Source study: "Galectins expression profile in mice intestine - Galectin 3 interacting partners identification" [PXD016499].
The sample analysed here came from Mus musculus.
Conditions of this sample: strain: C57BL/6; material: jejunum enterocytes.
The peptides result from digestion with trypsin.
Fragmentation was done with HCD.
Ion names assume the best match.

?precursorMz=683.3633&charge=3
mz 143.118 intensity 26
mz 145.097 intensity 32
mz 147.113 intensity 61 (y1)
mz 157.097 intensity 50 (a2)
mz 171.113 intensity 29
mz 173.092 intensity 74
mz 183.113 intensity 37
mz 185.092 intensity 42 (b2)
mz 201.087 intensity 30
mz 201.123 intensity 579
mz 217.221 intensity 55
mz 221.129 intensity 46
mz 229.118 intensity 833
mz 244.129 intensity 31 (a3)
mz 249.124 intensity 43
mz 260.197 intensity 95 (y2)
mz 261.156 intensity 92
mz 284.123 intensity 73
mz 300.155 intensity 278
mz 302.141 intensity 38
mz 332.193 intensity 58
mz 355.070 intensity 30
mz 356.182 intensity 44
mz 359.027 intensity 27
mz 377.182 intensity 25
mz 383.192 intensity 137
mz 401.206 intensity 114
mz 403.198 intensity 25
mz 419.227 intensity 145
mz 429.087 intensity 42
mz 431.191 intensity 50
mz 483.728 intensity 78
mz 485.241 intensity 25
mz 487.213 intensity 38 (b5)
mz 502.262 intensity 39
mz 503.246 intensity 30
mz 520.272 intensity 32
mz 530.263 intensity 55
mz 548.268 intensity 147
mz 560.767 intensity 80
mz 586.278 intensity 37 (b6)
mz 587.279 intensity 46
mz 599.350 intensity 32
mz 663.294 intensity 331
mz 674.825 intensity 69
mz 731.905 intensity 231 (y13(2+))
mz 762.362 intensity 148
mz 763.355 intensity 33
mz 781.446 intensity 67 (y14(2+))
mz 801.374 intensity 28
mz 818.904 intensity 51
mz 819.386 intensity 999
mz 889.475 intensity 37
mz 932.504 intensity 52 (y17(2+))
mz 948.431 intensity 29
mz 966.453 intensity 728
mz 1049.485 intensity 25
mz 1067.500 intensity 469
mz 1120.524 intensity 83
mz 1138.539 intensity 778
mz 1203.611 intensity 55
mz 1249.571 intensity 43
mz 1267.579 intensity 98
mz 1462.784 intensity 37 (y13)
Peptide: SPSSQVPTSVHELRPADIK
How sure: high
Chemical formula: C88H146N26O30 | Error: -0.9 ppm | Bonds covered: 5 of 18 | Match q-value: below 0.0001 | Protein match: Phospholipase B1, membrane-associated (Plb1, Q3TTY0) | Species: Mus musculus | Precursor neutral mass: 2047.068 Da